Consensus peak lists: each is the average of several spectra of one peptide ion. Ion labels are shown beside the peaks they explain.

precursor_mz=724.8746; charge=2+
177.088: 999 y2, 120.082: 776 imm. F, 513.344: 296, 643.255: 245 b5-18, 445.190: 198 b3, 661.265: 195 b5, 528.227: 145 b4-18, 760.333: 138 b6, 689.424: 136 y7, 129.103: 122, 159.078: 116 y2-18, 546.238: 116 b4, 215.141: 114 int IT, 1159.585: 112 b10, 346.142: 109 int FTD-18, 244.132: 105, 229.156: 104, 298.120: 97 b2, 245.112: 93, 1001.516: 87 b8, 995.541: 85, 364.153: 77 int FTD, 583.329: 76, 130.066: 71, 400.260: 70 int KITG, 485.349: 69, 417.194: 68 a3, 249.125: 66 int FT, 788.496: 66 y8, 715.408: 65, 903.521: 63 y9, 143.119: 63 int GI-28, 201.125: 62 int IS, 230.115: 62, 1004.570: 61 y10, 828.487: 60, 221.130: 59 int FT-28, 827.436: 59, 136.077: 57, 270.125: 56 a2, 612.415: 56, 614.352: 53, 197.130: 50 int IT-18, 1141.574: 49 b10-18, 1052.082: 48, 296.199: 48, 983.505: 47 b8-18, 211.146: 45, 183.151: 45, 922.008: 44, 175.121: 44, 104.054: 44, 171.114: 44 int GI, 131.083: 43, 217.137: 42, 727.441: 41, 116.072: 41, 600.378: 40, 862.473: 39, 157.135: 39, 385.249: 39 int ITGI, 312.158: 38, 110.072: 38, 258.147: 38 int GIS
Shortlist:
  Q[Gln->pyro-Glu]WFTDVKITGISA	very high
Modified residues: cyclisation to pyroglutamate on Q1; Monoisotopic mass: 1447.7347 Da; Explained intensity: 68%; Protein: Large ribosomal subunit protein bL21 (rplU, P0AG48); Protein positions: 91-103; Order not shown by the fragments: Q1-W2, K7-I8, T9-G10, S12-A13

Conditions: Sample origin: Escherichia coli. Which fragmentation method? HCD.